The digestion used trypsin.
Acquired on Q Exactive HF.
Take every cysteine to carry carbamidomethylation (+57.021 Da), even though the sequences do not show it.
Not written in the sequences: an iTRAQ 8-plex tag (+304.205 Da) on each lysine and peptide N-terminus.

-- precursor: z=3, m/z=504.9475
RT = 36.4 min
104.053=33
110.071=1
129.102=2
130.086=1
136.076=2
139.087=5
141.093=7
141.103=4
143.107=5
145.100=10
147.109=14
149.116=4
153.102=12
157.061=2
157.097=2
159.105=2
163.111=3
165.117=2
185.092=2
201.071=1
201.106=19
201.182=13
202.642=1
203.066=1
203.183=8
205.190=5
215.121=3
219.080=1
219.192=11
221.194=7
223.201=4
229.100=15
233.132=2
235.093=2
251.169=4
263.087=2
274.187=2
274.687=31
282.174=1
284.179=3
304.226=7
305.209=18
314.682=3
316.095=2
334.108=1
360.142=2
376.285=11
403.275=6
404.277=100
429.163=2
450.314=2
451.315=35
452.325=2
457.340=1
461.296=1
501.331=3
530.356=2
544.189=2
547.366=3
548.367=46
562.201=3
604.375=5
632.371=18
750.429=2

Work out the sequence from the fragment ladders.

The precursor at m/z 504.9475, charge 3+, has a neutral mass of 1511.821 Da.

y series, read from the C-terminus, beginning at water plus a proton (19.018):
y1 451.315: +432.297 = K(+304.21)
y2 548.367: +97.052 = P
y4 750.429: +202.062 = a gap (could be A + M, or D + S, in either order)
What is left from the last y ion to MH+: 762.40 = an open gap

b ions: N-terminus first, starting mass one proton (1.007):
b1 404.277: +403.270 = V with the terminal +304.21
b2 501.331: +97.054 = P
b3 632.371: +131.040 = M

From b 632.371, y 750.429 and the neutral mass: 131.04 = M

Sequence with mass gaps: VPMM[gap 202.062]PK.

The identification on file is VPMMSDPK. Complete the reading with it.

SD weighs 202.059, for the gap of 202.062.
Total: 1511.830 Da calculated, 1511.821 Da from the precursor.

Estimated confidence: high
Identified fragments: 451.32 is y1, 548.37 is y2, 274.69 is y2++, 750.43 is y4, 404.28 is b1, 501.33 is b2, 632.37 is b3, 530.36 is y2-H2O, 376.29 is a1, 604.38 is a3, 201.11 is internal PM-CO, 203.07 is internal SD, 219.08 is internal MS, 229.10 is internal PM, 235.09 is internal MM-CO, 263.09 is internal MM, 316.10 is internal MSD-H2O, 334.11 is internal MSD, 104.05 is imm. M, 305.21 is cleaved tag